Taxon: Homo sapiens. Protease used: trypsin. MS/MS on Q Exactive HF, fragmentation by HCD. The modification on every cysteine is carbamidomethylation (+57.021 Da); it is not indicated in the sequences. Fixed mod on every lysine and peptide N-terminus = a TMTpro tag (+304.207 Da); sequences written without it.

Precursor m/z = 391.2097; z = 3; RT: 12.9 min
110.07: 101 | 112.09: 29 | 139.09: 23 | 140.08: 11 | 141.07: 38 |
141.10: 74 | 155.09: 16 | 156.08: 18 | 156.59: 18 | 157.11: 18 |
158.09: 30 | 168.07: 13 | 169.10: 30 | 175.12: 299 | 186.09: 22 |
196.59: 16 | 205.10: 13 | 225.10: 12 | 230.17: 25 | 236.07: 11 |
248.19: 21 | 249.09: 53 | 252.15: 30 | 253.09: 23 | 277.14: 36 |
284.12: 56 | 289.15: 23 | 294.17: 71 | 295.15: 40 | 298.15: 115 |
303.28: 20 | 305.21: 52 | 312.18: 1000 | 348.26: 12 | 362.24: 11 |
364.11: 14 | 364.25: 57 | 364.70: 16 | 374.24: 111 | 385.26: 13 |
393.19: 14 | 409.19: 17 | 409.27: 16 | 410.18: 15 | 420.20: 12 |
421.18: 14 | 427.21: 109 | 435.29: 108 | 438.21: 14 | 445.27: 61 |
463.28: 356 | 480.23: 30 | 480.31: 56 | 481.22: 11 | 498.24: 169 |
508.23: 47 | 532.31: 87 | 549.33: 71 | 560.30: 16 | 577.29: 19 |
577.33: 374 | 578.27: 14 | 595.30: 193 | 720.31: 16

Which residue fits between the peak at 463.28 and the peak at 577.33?
Measured gap 114.05 versus residue mass 114.04: a match to asparagine (N).

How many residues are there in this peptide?
8 residues long.

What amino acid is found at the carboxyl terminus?
That is arginine (R).

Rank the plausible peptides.
1) SANPADHR - 99%

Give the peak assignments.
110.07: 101 imm(H) | 112.09: 29 imm(R-NH3) | 139.09: 23 ? | 140.08: 11 ? | 141.07: 38 ? |
141.10: 74 int(PA-CO) | 155.09: 16 ? | 156.08: 18 ? | 156.59: 18 y2²⁺ | 157.11: 18 y1-H2O |
158.09: 30 y1-NH3 | 168.07: 13 ? | 169.10: 30 int(PA) | 175.12: 299 y1 | 186.09: 22 int(AN) |
196.59: 16 ? | 205.10: 13 ? | 225.10: 12 int(DH-CO) | 230.17: 25 ? | 236.07: 11 ? |
248.19: 21 ? | 249.09: 53 ? | 252.15: 30 ? | 253.09: 23 int(DH) | 277.14: 36 ? |
284.12: 56 int(PAD) | 289.15: 23 y5-H2O²⁺ | 294.17: 71 y2-H2O | 295.15: 40 y2-NH3 | 298.15: 115 y5²⁺ |
303.28: 20 ? | 305.21: 52 intact tag | 312.18: 1000 y2 | 348.26: 12 ? | 362.24: 11 ? |
364.11: 14 ? | 364.25: 57 a1 | 364.70: 16 ? | 374.24: 111 ? | 385.26: 13 ? |
393.19: 14 ? | 409.19: 17 y3-H2O | 409.27: 16 ? | 410.18: 15 y3-NH3 | 420.20: 12 ? |
421.18: 14 int(PADH) | 427.21: 109 y3 | 435.29: 108 a2 | 438.21: 14 ? | 445.27: 61 b2-H2O |
463.28: 356 b2 | 480.23: 30 y4-H2O | 480.31: 56 ? | 481.22: 11 y4-NH3 | 498.24: 169 y4 |
508.23: 47 ? | 532.31: 87 ? | 549.33: 71 a3 | 560.30: 16 b3-NH3 | 577.29: 19 y5-H2O |
577.33: 374 b3 | 578.27: 14 y5-NH3 | 595.30: 193 y5 | 720.31: 16 ?

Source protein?
PITH domain-containing protein 1 (PITHD1, Q9GZP4), residues 192 to 199.